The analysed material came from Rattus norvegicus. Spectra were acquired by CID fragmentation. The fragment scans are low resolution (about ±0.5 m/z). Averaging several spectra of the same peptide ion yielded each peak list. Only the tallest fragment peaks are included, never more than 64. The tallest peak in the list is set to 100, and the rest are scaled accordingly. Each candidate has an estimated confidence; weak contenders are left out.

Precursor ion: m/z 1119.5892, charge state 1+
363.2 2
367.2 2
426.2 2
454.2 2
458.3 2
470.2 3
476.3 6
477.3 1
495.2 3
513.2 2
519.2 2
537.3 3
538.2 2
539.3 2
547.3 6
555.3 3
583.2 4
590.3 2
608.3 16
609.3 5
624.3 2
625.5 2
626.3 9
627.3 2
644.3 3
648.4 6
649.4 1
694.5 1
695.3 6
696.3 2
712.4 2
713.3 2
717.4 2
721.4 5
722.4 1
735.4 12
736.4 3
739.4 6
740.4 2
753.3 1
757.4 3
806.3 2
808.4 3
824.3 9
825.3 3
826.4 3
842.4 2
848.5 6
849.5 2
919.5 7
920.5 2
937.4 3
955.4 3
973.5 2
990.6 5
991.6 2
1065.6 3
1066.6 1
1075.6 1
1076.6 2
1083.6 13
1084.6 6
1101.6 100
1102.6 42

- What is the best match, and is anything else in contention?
  EAALSTALSEK
Conf.: confident
Runners-up: none

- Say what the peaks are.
  b5-H2O = 454.2 | b6-H2O = 555.3 | b7-H2O = 626.3 | b7-H2O 13C = 627.3 | y6 = 648.4 | y6 13C = 649.4 | y7 = 735.4 | y7 13C = 736.4 | b8-H2O = 739.4 | b9-H2O = 826.4 | y8 = 848.5 | y8 13C = 849.5 | y10 = 990.6 | y10 13C = 991.6 | parent-H2O = 1101.6

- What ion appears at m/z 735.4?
  m/z 735.4 represents y7, namely the last 7 residues (STALSEK), charge 1+.

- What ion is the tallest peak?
  The ion parent-H2O accounts for m/z 1101.6: the whole peptide after loss of water.

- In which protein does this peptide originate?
  Prelamin-A/C (Lmna, P48679), residues 145 to 155.

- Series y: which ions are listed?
  y6, y7, y8 and y10.